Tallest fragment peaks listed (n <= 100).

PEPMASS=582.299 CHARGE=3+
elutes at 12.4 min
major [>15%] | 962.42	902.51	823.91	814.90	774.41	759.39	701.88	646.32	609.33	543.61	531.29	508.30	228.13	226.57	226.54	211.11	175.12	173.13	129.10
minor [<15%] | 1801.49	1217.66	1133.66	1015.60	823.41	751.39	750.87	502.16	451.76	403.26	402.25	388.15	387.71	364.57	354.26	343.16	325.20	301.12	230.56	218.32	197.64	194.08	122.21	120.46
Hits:
  VQDGQSDIKKDEGVAR [99%]
Modified residues: none; Theoretical neutral mass: 1743.8751 Da; Bond coverage: 11 of 15; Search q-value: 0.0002; Observed mass: 1743.875 Da; Residues the ladder does not order: G4-Q5, S6-D7, G13-A15
Peak labels:
* 175.12 = y(1)
* 211.11 = b(2)-NH3
* 228.13 = b(2)
* 301.12 = internal-QDG
* 343.16 = b(3)
* 387.71 = y(7) 2+
* 402.25 = y(4)
* 451.76 = y(8) 2+
* 508.30 = y(9) 2+
* 531.29 = y(5)
* 609.33 = y(11) 2+
* 646.32 = y(6)
* 701.88 = y(13) 2+
* 750.87 = y(14)-NH3 2+
* 759.39 = y(14) 2+
* 774.41 = y(7)
* 814.90 = y(15)-NH3 2+
* 823.41 = y(15) 2+
* 823.91 = y(15) 2+ isotope
* 902.51 = y(8)
* 1015.60 = y(9)
* 1217.66 = y(11)

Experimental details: The specimen is from Fomitopsis pinicola. The proteins underwent trypsin digestion. Tandem mass spectra were obtained on Orbitrap Exploris 480.